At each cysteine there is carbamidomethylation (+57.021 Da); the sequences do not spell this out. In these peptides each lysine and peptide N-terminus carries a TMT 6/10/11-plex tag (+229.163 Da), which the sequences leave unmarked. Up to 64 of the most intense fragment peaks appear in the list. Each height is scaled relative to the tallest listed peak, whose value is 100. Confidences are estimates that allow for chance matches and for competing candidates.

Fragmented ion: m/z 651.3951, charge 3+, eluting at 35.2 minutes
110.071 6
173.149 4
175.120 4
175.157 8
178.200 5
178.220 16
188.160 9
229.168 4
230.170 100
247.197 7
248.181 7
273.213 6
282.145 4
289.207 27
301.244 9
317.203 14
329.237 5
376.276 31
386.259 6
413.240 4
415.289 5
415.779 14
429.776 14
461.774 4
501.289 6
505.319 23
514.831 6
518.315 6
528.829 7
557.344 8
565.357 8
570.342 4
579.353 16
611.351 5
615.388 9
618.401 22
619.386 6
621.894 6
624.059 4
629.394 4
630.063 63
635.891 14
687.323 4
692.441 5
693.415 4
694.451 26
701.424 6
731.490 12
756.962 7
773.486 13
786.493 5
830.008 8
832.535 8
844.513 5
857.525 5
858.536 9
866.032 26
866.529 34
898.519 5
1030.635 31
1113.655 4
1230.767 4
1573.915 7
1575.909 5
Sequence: SM[+15.9949]TKPTTIIEK
Confidence in the match: 99%
Modified residues: oxidation on M2; Precursor mass error: +0.1 ppm; Share of listed intensity explained: 50%; Bond coverage: 8 of 10; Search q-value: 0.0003; Protein match: Fatty acid-binding protein, heart (Fabp3, P11404); Location: 35-45; Measured neutral mass: 1951.163 Da; Cleavage: one end was not made by the enzyme
What each peak is: whole tag 230.17; p-CH4SO³⁺ 630.06; y1 376.28; y7 1030.64; a1 289.21; y8²⁺ 694.45; y2 505.32; y3 618.40; b1 317.20; y4 731.49; y5 832.54; b3-CH4SO 501.29; b7²⁺ 611.35; PTTI internal 413.24; b4²⁺ 461.77

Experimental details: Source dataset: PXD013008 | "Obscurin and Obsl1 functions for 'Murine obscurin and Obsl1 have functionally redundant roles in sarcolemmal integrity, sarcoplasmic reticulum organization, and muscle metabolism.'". The sample originates from Mus musculus. Recorded for this sample: run type: fraction series; material: soleus muscle. Protein cleavage by trypsin. Fragment spectra were generated by HCD and measured on LTQ Orbitrap Elite.